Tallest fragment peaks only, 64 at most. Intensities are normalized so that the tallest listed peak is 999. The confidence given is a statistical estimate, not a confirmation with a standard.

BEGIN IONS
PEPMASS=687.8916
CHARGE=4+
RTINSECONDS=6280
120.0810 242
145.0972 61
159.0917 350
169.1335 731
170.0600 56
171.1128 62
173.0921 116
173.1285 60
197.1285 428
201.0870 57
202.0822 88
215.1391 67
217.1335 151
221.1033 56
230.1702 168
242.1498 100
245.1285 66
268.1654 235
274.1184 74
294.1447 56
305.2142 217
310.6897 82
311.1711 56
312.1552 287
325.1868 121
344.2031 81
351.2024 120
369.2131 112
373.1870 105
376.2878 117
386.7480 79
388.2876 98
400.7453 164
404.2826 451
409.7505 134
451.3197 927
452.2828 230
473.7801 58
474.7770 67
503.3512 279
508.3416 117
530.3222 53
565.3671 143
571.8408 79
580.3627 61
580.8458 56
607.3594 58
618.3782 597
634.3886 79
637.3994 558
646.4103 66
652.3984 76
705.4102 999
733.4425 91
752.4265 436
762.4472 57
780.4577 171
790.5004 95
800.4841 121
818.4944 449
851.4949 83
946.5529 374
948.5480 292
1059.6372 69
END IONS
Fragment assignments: 145.0972 -> internal-TA-CO, 159.0917 -> imm. W, 169.1335 -> internal-PV-CO, 171.1128 -> internal-VA, 173.0921 -> internal-TA, 197.1285 -> internal-PV, 202.0822 -> internal-SN, 215.1391 -> internal-LT, 242.1498 -> internal-LQ, 268.1654 -> internal-PVA, 305.2142 -> whole tag, 310.6897 -> y2-NH3^2+, 311.1711 -> internal-NPV, 312.1552 -> internal-PVD, 369.2131 -> internal-PVAT, 376.2878 -> a1, 404.2826 -> b1, 451.3197 -> y1, 474.7770 -> y5^2+, 503.3512 -> b2, 618.3782 -> b3, 637.3994 -> y2, 705.4102 -> b4, 752.4265 -> y3, 790.5004 -> a5, 800.4841 -> b5-H2O, 818.4944 -> b5, 851.4949 -> y4, 946.5529 -> b6, 948.5480 -> y5, 1059.6372 -> b7
Putative peptide: (tmtpro)-VVDSLQLTASNPVATPVDWK(tmtpro), confident, 99%
Calculated mass: 2747.5355 Da; Precursor mass error: +0.7 ppm; Protein match: Peroxiredoxin-6 (Prdx6, O35244); Protein positions: 163-182; Organism: Rattus norvegicus; Neutral mass: 2747.537 Da; Stretches of unproven order: T8-T15

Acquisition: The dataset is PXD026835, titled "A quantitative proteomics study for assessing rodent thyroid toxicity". Source species: Rattus norvegicus. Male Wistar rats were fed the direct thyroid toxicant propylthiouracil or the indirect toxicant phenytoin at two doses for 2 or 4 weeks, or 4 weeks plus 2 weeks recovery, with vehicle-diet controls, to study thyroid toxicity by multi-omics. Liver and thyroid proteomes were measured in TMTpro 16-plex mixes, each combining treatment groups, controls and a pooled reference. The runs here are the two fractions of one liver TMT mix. Conditions of this sample: strain: Wistar (RjHan:WI), male; material: liver; fraction: 1. For digestion, trypsin was used. Spectra from Q Exactive HF, fragmentation method HCD.